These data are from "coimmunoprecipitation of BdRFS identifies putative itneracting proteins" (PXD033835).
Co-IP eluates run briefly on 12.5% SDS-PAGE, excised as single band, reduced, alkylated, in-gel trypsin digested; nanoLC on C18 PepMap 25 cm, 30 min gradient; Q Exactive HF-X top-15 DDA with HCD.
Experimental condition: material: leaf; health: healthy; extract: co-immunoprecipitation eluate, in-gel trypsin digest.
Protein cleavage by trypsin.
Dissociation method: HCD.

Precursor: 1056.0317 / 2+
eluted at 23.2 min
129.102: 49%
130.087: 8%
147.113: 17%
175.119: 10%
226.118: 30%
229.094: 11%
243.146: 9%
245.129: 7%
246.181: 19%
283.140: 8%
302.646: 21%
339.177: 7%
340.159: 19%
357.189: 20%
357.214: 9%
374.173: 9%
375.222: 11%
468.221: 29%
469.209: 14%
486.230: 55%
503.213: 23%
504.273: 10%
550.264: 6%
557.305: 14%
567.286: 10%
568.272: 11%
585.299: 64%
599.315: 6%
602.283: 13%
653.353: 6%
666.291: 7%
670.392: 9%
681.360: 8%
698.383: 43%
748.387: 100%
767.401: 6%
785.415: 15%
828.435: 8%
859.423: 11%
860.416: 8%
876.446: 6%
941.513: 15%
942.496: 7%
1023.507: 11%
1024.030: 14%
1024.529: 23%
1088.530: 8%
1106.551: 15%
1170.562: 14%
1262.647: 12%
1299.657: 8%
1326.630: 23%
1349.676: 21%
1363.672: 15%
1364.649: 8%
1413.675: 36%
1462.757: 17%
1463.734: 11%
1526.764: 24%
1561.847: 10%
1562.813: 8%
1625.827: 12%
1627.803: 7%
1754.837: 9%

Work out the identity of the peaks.
129.102 y1-H2O, 130.087 y1-NH3, 147.113 y1, 226.118 QP internal, 229.094 b3, 243.146 NK internal, 245.129 PF internal, 246.181 y2, 339.177 b4-H2O, 340.159 b4-NH3, 357.189 b4, 357.214 y3-H2O, 374.173 PFE internal, 375.222 y3, 468.221 b5-H2O, 469.209 b5-NH3, 486.230 b5, 503.213 PFEE internal, 504.273 y4, 557.305 a6, 567.286 b6-H2O, 568.272 b6-NH3, 585.299 b6, 602.283 PFEEV internal, 670.392 a7, 681.360 b7-NH3, 698.383 b7, 748.387 y6, 767.401 b8-H2O, 785.415 b8, 859.423 y7-NH3, 860.416 b16-NH3 2+, 876.446 y7, 941.513 b10, 1023.507 y8, 1024.030 p-CH4SO 2+, 1024.529 p-CH4SO 2+ 13C, 1088.530 b11, 1106.551 y9-CH4SO, 1170.562 y9, 1262.647 y11-CH4SO, 1326.630 y11, 1349.676 y12-CH4SO, 1363.672 b13, 1413.675 y12, 1462.757 y13-CH4SO, 1526.764 y13, 1625.827 y14

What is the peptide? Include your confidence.
1. GGNKEVLSGVM(ox)FQPFEEVK, probability 99%

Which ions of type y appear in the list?
y1, y2, y3, y4, y6, y7, y8, y9, y11, y12, y13 and y14.

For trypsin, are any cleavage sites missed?
It contains 1, located after K4.

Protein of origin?
Ferritin (LOC100837024, I1IV67), residues 43 to 61.